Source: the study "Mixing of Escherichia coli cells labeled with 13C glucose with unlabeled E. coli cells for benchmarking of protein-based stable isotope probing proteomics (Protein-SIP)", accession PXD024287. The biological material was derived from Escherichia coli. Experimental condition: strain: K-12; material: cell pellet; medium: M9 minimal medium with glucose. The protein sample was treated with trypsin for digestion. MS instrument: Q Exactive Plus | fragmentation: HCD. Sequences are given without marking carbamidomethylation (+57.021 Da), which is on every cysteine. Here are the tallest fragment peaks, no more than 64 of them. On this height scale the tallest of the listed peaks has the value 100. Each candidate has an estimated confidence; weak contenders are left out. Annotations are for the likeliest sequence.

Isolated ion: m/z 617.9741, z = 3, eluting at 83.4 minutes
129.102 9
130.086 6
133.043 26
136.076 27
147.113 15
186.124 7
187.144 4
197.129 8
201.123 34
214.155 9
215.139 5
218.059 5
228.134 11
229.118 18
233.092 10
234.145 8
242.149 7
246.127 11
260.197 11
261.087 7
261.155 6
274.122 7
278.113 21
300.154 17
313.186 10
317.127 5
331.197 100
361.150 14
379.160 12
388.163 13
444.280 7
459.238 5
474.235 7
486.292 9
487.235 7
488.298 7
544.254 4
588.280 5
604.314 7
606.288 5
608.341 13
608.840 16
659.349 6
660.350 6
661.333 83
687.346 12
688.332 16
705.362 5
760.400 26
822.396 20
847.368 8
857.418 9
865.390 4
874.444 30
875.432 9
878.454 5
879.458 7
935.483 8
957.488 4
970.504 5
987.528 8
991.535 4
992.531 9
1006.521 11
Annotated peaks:
y1-H2O	129.102
y1-NH3	130.086
immonium C(cam)	133.043
immonium Y	136.076
y1	147.113
int TL-CO	187.144
int TL-H2O	197.129
int TL	215.139
int GC	218.059
int LN	228.134
y2	234.145
int CL-CO	246.127
b2-NH3	261.087
int CL	274.122
b2	278.113
y3-H2O	313.186
int GVC	317.127
y3	331.197
b3-H2O	361.150
b3	379.160
int CLN	388.163
y4	444.280
b4-H2O	474.235
int VCLN	487.235
b6-H2O	588.280
y5	604.314
b6	606.288
y6	661.333
b7-H2O	687.346
b7-NH3	688.332
b7	705.362
y7	760.400
b8-H2O	847.368
y8-NH3	857.418
b8	865.390
y8	874.444
y9-NH3	970.504
y9	987.528
Peptide: YNTLGGVCLNVGCIPSK
Certainty: secure, 99%
Modified residues: only the fixed ones | Calculated monoisotopic mass: 1850.9019 Da | Mass error: -0.8 ppm | Share of listed intensity explained: 68% | Bond coverage: 13 of 16 | From protein: Dihydrolipoyl dehydrogenase (lpdA, P0A9P2) | Position in protein: 38-54 | Observed mass: 1850.900 Da | Stretches of unproven order: Y1-N2, L4-G6
Probably co-isolated: DIALGEEFVNK (2+), giving b2 229.118, y2 261.155, b3 300.154, y7 822.396, y8 935.483, y9 1006.521